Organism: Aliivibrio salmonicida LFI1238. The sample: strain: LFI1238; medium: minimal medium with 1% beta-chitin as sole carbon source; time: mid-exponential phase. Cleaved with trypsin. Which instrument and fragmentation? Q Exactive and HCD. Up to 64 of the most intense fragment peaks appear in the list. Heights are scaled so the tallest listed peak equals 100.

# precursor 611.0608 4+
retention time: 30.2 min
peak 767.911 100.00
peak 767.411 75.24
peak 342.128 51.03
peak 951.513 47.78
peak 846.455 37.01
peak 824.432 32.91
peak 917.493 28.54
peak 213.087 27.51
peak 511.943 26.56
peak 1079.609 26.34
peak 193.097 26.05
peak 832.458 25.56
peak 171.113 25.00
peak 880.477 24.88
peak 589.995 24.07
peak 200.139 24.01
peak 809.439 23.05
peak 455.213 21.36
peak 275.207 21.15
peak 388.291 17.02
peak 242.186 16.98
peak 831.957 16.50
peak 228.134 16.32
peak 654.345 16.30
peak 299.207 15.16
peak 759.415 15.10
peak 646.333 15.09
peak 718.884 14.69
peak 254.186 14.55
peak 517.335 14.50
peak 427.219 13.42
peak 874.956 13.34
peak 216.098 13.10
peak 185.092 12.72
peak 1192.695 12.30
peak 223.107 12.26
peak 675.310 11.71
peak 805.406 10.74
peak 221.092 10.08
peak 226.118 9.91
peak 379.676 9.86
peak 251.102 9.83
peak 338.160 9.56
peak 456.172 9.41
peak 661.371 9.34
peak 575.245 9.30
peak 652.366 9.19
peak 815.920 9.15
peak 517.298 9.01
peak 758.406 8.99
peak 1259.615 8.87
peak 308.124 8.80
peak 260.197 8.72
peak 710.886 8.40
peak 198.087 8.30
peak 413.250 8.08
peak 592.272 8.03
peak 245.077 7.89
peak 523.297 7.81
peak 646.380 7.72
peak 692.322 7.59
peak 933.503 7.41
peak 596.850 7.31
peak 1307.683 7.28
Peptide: LGYSGNTTNPDEIKAAYEELKK
Estimated probability: 99%
Alternative assignments: none in contention
Modifications: none
Share of listed intensity explained: 57%
Source protein: Putrescine-binding periplasmic protein (potD, B6ELV1)
Location: 179-200
Stretches of unproven order: L1-G2, Y3-N6
Fragment assignments:
* 275.207 = y2
* 388.291 = y3
* 517.335 = y4
* 646.380 = y5
* 809.439 = y6
* 880.477 = y7
* 951.513 = y8
* 1079.609 = y9
* 1192.695 = y10
* 596.850 = y10++
* 661.371 = y11++
* 718.884 = y12++
* 767.411 = y13++
* 511.943 = y13+++
* 824.432 = y14++
* 874.956 = y15++
* 171.113 = b2
* 592.272 = b6
* 933.503 = y8-H2O
* 652.366 = y11-H2O++
* 758.406 = y13-H2O++
* 815.920 = y14-NH3++
* 575.245 = b6-NH3
* 675.310 = b7-H2O
* 308.124 = int GYS
* 342.128 = int PDE
* 455.213 = int PDEI
* 456.172 = int NPDE
* 654.345 = int PDEIKA
* 767.911 = y13++ isotope